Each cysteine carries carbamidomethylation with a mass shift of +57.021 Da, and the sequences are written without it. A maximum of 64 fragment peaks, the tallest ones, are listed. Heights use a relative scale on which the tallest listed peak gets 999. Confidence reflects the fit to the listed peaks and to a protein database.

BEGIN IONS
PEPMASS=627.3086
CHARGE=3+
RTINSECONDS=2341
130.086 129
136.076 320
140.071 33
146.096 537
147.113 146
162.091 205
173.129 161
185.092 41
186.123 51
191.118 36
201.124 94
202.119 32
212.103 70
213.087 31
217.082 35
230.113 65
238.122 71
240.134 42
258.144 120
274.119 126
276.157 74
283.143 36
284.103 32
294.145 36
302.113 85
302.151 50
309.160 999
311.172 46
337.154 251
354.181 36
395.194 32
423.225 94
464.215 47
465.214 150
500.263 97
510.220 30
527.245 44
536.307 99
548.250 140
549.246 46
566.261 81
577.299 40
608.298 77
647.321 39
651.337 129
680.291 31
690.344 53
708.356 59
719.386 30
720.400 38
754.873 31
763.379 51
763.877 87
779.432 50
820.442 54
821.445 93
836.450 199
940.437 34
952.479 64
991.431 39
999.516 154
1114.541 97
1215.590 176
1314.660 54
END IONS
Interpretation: [Delta:H(2)C(2)]-YFQTVTDYGKDLFEK
Confidence: 0.90
Alternative assignments: none close
PTMs: an acetaldehyde adduct on the N-terminus
Calculated monoisotopic mass: 1878.9040 Da
Mass error: -0.0 ppm
Intensity explained: 71%
Cleavages seen: 13 of 14
Neutral mass: 1878.904 Da
Stretches of unproven order: Y1-F2
Interpreted peaks: 130.09 y1-NH3 | 136.08 immonium Y | 147.11 y1 | 162.09 a1 | 173.13 TV-CO internal | 186.12 GK internal | 201.12 TV internal | 202.12 QT-CO internal | 212.10 QT-H2O internal | 217.08 TD internal | 230.11 QT internal | 258.14 y2-H2O | 276.16 y2 | 309.16 a2 | 337.15 b2 | 423.23 y3 | 464.22 DYGK internal | 465.21 b3 | 500.26 y8++ | 536.31 y4 | 548.25 b4-H2O | 566.26 b4 | 608.30 y10++ | 647.32 b5-H2O | 651.34 y5 | 708.36 y12++ | 763.38 y13-H2O++ | 763.88 y13-NH3++ | 779.43 y6 | 836.45 y7 | 999.52 y8 | 1114.54 y9 | 1215.59 y10 | 1314.66 y11

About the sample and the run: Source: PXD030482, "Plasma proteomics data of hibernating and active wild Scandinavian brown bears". The sample originates from Ursus arctos arctos. The proteins had been digested by trypsin. Mass spectrometer Q Exactive HF, fragmentation HCD.